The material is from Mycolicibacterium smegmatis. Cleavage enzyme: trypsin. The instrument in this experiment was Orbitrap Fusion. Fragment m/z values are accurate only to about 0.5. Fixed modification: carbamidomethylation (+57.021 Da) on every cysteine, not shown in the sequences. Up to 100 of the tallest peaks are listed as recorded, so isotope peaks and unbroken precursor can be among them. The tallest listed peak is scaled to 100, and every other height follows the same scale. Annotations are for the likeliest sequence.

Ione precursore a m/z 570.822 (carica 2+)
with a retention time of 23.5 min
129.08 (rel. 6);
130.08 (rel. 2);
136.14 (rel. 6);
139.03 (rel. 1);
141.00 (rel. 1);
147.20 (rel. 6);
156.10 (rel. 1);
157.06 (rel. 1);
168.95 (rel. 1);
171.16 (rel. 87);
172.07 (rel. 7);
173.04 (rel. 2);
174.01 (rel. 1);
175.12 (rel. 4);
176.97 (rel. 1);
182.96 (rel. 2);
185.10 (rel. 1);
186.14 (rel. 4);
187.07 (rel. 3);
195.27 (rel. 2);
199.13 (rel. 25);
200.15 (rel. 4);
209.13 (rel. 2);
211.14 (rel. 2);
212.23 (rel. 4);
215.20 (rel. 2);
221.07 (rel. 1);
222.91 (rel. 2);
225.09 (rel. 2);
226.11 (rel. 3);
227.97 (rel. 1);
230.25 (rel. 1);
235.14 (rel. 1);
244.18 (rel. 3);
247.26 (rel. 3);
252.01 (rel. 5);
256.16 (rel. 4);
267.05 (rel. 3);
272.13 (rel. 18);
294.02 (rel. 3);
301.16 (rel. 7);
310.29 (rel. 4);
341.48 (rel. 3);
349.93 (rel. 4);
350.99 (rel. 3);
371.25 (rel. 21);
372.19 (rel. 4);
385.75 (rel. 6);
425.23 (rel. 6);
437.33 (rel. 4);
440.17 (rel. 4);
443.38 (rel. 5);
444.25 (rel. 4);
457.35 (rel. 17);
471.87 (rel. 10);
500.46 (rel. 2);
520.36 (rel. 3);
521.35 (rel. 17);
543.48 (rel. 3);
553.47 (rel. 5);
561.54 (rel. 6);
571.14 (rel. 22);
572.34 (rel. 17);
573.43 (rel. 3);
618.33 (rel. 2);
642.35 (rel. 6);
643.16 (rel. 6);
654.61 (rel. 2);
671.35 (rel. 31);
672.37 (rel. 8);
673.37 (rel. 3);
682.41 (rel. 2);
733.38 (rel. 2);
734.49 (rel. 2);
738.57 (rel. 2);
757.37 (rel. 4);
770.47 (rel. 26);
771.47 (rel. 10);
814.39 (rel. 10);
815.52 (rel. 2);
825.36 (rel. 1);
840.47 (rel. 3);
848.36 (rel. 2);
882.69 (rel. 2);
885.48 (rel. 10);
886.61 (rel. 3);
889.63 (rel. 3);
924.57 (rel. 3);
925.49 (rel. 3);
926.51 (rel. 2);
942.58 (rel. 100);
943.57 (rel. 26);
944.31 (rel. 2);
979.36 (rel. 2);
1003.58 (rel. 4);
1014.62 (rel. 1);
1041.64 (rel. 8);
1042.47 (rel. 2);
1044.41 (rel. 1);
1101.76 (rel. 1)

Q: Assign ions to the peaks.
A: y1 (147.20) | y3 (301.16) | y4 (457.35) | y6 (671.35) | y7 (770.47) | y7^2+ (385.75) | y8 (885.48) | y9 (942.58) | y9^2+ (471.87) | y10 (1041.64) | y10^2+ (521.35) | b2 (199.13) | b3 (256.16) | b4 (371.25) | b8 (840.47) | y1-H2O (129.08) | y2-H2O (186.14) | y9-H2O (924.57) | a2 (171.16) | b4 13C (372.19) | y6 13C (672.37) | y7 13C (771.47) | y8 13C (886.61) | y9 13C (943.57) | y10 13C (1042.47)

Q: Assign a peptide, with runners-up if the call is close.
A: VVGDVVDRPGK
Estimated probability: 99%